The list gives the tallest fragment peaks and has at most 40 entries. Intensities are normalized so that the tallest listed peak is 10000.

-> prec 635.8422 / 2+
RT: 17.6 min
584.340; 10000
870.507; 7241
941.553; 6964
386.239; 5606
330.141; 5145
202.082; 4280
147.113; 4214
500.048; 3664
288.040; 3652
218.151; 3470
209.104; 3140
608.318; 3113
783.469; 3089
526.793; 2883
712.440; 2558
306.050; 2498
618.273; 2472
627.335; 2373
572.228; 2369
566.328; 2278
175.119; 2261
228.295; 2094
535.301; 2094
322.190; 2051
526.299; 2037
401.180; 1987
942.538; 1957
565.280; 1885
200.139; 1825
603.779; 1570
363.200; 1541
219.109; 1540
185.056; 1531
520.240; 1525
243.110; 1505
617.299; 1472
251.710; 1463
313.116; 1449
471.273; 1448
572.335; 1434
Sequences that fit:
1. SNQASAKPTPAAK (99%)
PTMs: none
Molecular formula: C53H91N17O19
Calculated mass: 1269.6677 Da
Error: +1.7 ppm
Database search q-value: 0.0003
Precursor neutral mass: 1269.670 Da
Identified fragments: 584.340 [y6], 870.507 [y9], 941.553 [y10], 386.239 [y4], 330.141 [b3], 202.082 [b2], 147.113 [y1], 218.151 [y2], 783.469 [y8], 526.793 [y11-NH3^2], 712.440 [y7], 627.335 [p-NH3^2], 566.328 [y6-H2O], 535.301 [y11^2], 526.299 [y11-H2O^2], 401.180 [b4], 200.139 [y2-H2O], 185.056 [b2-NH3], 243.110 [internal-NQ], 313.116 [b3-NH3], 471.273 [y10^2]

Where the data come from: Taxon: Bombyx mori. The sample: material: whole animal; time: pupa, day 3 post-pupation; stage: pupa. Protease used: trypsin. Setup: Orbitrap Exploris 480, HCD.